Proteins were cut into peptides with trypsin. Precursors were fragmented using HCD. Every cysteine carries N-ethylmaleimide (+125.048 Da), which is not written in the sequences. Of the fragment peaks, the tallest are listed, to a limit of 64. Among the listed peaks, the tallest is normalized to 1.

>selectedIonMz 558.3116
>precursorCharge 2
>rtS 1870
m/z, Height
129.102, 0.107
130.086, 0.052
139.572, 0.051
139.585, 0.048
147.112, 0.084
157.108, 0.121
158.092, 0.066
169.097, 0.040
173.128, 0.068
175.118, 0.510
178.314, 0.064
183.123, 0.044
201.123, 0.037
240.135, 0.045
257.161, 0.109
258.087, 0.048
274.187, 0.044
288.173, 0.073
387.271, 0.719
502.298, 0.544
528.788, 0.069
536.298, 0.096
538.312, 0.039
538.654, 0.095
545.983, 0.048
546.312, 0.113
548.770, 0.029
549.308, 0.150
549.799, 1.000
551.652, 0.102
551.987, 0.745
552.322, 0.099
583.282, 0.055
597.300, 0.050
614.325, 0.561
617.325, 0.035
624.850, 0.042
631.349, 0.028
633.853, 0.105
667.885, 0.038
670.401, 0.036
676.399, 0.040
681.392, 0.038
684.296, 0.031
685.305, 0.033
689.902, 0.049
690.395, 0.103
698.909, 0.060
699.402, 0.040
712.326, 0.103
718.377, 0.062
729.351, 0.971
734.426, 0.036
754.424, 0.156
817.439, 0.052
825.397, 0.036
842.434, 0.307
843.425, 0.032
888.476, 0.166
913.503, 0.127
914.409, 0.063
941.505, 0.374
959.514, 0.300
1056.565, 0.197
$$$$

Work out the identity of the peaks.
{"549.80": "precursor-NH3(2+)", "729.35": "b7", "387.27": "y3", "614.33": "b6", "502.30": "y4", "175.12": "y1", "941.51": "b9", "842.43": "b8", "959.51": "y9", "888.48": "y8", "549.31": "precursor-H2O(2+)", "913.50": "a9", "157.11": "y1-H2O", "257.16": "y2-NH3", "712.33": "b7-NH3", "173.13": "int(VT-CO)", "158.09": "y1-NH3", "718.38": "y6", "817.44": "y7", "597.30": "b6-NH3", "274.19": "y2", "201.12": "int(VT)", "617.33": "y5"}

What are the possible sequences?
RAAVTDDLVR (99%)

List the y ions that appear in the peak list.
y1, y2, y3, y4, y5, y6, y7, y8 and y9.

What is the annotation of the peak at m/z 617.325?
The peak at m/z 617.325 is assigned to y5, which represents the last 5 residues (DDLVR), charge 1+.